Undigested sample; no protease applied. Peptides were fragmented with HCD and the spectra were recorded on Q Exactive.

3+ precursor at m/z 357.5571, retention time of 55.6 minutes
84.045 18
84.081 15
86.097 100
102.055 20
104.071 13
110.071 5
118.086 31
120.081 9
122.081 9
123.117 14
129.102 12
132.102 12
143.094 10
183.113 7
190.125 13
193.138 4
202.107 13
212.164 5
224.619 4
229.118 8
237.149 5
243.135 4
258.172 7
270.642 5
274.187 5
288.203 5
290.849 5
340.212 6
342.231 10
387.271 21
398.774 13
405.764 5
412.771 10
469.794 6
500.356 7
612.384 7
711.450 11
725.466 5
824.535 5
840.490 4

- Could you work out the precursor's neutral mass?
  The expression (m/z − 1.00728) × 3 evaluates to 1069.649 Da.

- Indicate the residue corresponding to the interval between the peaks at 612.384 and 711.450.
  Between the peaks lies a gap of 99.066, matching valine (V), for which the residue mass is 99.068.

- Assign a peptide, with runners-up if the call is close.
  KERVVVLEV (probable)

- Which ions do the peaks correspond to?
  imm L/I 86.097; y1 118.086; imm E 102.055; imm E-H2O 84.045; imm K-NH3 84.081; b6 711.450; b7^2 412.771; y2-H2O 229.118; b5 612.384; b7 824.535

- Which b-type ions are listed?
  b5, b6 and b7.

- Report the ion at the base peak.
  The signal at m/z 86.097 is annotated imm L/I: the immonium ion of leucine or isoleucine.

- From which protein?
  Ubiquitin carboxyl-terminal hydrolase 19 (USP19, O94966), residues 769 to 777.

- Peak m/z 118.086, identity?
  For m/z 118.086, the assignment is y1: the last residue (V), charge 1+.